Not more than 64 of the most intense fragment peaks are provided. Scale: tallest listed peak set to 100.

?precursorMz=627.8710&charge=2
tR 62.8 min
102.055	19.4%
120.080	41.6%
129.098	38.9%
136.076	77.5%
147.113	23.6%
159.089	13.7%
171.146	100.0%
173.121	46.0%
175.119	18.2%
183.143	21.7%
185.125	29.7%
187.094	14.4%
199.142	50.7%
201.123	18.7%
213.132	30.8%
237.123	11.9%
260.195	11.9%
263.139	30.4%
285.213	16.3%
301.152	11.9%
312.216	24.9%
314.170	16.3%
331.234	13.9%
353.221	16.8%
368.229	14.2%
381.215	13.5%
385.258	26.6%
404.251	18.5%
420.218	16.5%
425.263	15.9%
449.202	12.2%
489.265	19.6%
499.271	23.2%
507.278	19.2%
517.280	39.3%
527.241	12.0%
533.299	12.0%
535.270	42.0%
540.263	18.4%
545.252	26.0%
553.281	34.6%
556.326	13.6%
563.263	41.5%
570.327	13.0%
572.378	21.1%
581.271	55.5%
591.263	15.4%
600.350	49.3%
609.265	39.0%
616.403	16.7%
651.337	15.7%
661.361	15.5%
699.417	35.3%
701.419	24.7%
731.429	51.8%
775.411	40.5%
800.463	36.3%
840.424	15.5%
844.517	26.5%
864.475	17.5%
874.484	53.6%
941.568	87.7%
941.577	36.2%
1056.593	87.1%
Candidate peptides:
1. VVDPLDVISGIK (confidence 0.99)
Modifications: none; Elemental formula: C57H99N13O18; Precursor mass error: +3.5 ppm; Backbone bonds with an ion: 8 of 11; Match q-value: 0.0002
Fragment ions:
147.11: y1+
199.14: b2+
260.20: y2+
314.17: b3+
404.25: y4+
616.40: y6+
731.43: y7+
844.52: y8+
941.57: y9+
1056.59: y10+

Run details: The digestion used trypsin.